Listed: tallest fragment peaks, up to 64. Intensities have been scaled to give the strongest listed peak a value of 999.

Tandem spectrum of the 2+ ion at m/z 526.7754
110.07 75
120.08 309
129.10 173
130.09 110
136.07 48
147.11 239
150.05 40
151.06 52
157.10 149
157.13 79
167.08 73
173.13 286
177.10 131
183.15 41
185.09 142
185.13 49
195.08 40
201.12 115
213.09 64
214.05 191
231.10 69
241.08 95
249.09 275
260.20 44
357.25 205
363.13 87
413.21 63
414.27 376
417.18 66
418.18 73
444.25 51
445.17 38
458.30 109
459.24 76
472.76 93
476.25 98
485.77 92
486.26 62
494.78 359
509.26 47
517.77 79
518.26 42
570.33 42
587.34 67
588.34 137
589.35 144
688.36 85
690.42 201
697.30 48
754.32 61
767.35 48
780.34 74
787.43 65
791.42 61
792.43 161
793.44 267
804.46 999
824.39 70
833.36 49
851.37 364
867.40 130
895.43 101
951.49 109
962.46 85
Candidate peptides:
1. TM[Oxidation]NYLGPLK	near certain
Chemical formula: C47H77N11O14S
Monoisotopic mass: 1051.5372 Da
Mass error: -0.9 ppm
Share of listed intensity explained: 44%
Cleavages seen: 7 of 8
Residues whose order the peaks leave open: Y4-L5
Peak annotations: 804.46 [y7], 414.27 [y4], 494.78 [precursor-CH4SO(2+)], 249.09 [b2], 147.11 [y1], 357.25 [y3], 690.42 [y6], 129.10 [y1-H2O], 185.09 [b2-CH4SO], 130.09 [y1-NH3], 951.49 [y8], 476.25 [y8(2+)], 363.13 [b3], 517.77 [precursor-H2O(2+)], 787.43 [y7-NH3], 136.07 [imm(Y)], 260.20 [y2], 518.26 [precursor-NH3(2+)]

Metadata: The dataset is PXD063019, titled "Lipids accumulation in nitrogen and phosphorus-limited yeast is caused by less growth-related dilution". The study covers Yarrowia lipolytica and Rhodotorula toruloides. Sample details: strain: IFO0880; material: cells; method: label-free data-dependent acquisition, Orbitrap Fusion Lumos. Peptides were produced with trypsin as the protease. Fragmentation type: HCD.